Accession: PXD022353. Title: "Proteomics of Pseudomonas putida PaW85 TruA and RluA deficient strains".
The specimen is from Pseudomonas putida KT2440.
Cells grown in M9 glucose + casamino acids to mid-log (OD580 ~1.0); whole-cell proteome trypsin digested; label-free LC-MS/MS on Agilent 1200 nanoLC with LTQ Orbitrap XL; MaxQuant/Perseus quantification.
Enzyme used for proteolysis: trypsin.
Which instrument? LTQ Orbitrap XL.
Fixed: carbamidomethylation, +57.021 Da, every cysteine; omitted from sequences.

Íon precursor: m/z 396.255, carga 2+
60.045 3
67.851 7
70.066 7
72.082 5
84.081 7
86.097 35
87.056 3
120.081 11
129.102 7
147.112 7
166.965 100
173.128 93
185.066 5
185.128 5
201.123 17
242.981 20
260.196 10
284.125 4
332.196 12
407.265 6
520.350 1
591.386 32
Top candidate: SLALFLK [secure, 99%]
Elemental formula: C39H66N8O9
Explained intensity: 62%
Backbone bonds with an ion: 5 of 6
From protein: diguanylate cyclase (PP_0563, Q88QD1)
Protein's organism: Pseudomonas putida
Precursor neutral mass: 790.495 Da
Fragment matches: 60.045: a(1), 84.081: imm K-NH3, 86.097: imm L/I, 120.081: imm F, 129.102: y(1)-H2O, 147.112: y(1), 173.128: a(2), 185.128: LA internal, 201.123: b(2), 260.196: y(2), 332.196: ALF internal, 407.265: y(3), 520.350: y(4), 591.386: y(5)